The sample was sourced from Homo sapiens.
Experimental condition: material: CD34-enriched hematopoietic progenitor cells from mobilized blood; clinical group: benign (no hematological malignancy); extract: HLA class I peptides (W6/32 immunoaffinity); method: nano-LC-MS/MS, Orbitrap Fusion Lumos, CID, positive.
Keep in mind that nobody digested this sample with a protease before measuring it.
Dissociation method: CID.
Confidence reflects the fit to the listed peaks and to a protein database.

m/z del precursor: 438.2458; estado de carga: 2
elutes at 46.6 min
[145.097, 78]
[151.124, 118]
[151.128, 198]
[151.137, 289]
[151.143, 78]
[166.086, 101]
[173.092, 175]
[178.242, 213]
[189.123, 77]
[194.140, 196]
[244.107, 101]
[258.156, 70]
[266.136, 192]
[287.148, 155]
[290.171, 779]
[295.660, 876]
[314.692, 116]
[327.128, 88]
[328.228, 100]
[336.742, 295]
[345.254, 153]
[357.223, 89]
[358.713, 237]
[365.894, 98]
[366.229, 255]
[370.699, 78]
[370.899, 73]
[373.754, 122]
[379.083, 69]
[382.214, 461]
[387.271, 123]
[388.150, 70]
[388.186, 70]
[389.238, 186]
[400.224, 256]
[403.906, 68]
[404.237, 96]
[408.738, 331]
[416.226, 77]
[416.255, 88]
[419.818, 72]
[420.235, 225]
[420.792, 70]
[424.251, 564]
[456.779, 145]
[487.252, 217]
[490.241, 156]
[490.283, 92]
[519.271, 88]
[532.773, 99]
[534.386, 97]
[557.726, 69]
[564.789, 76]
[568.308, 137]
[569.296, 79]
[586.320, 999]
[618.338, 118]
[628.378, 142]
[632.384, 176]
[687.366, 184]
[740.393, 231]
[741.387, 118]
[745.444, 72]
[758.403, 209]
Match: GLTNTVTAV, probability 99%
Formula: C37H66N10O14 | Share of listed intensity explained: 27% | Organism: Homo sapiens | Measured neutral mass: 874.477 Da | Order not fixed by the main ion series: G1-N4
Fragment matches: 586.320 [b6]; 290.171 [y3]; 740.393 [b8-H2O]; 487.252 [b5]; 758.403 [b8]; 389.238 [y4]; 687.366 [b7]; 568.308 [b6-H2O]; 490.283 [y5]; 569.296 [b6-NH3]; 189.123 [y2]